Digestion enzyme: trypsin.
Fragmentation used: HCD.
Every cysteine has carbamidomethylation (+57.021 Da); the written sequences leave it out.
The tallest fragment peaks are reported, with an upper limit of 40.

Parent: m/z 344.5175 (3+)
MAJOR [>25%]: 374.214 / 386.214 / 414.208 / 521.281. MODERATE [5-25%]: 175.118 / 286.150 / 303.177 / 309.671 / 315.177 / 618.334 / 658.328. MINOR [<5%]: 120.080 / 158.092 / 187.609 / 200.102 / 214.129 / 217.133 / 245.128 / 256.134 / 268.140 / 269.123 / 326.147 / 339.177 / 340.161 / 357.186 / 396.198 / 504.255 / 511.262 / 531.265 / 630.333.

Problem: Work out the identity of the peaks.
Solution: y1 (175.118); y2 (303.177); y3 (374.214); y3 2+ (187.609); y4 (521.281); y5 (618.334); y5 2+ (309.671); b2 (214.129); b4 (414.208); b5 (511.262); b5 2+ (256.134); b6 (658.328); y1-NH3 (158.092); y2-NH3 (286.150); y3-NH3 (357.186); y4-NH3 (504.255); b3-NH3 (326.147); b4-H2O (396.198); a3 (315.177); a4 (386.214); a6 (630.333); int AQ (200.102); int PF-CO (217.133); int PF (245.128); imm. F (120.080)

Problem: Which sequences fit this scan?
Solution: RGEAPFAQR 99%

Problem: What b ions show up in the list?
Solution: b2, b4, b5 and b6.

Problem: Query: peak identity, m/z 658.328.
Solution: At m/z 658.328 the ion is b6, which denotes the first 6 residues (RGEAPF), charge 1+.

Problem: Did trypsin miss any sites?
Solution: It contains 1, located after R1.

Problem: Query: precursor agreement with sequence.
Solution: Referenced to the computed m/z of 344.5176, the error is -0.2 ppm.